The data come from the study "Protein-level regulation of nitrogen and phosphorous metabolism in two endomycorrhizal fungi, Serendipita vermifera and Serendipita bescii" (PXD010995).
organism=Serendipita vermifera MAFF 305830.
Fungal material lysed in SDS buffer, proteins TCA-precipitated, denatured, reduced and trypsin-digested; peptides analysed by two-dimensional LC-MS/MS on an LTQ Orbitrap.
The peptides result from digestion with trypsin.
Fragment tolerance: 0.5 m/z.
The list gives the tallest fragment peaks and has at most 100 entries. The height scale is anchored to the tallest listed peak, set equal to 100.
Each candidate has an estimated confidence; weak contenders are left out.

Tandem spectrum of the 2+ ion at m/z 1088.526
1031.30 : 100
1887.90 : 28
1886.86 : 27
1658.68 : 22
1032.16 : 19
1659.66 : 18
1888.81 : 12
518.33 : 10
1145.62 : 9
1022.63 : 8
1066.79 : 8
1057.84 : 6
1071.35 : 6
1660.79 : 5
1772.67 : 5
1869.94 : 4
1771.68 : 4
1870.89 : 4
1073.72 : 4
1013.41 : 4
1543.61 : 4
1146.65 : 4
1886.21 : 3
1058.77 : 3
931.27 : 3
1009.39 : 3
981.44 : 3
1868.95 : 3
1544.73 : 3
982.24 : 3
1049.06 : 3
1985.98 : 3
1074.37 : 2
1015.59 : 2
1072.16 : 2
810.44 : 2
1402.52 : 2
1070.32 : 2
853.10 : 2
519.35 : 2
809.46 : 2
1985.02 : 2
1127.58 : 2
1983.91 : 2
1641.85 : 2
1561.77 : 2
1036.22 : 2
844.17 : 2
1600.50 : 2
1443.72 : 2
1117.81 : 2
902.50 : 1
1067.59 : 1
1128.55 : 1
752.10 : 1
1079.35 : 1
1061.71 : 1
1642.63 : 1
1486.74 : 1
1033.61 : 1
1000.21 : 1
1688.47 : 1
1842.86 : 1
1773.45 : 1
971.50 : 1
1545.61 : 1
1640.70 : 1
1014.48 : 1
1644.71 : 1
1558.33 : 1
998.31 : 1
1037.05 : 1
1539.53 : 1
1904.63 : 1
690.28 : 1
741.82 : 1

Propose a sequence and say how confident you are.
DVTGVSPTTMRPPFGDIDDR (99%)

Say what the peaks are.
1031.30 y9 | 1887.90 b18 isotope | 1886.86 b18 | 1658.68 b16 | 1032.16 y9 isotope | 1659.66 b16 isotope | 518.33 y4 | 1145.62 b11 | 1772.67 b17 isotope | 1869.94 b18-NH3 | 1771.68 b17 | 1870.89 b18-NH3 isotope | 1013.41 y9-H2O | 1543.61 b15 | 1146.65 b11 isotope | 981.44 y18^2 | 1868.95 b18-H2O | 1544.73 b15 isotope | 1402.52 y12-NH3 | 519.35 y4 isotope | 1014.48 y9-H2O isotope

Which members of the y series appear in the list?
y4, y9 and y18.

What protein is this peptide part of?
chitin deacetylase (M408DRAFT_16846, A0A0C3B5V2), residues 194 to 213.

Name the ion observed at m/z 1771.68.
The peak at m/z 1771.68 is the ion b17, which here means the first 17 residues (DVTGVSPTTMRPPFGDI), charge 1+.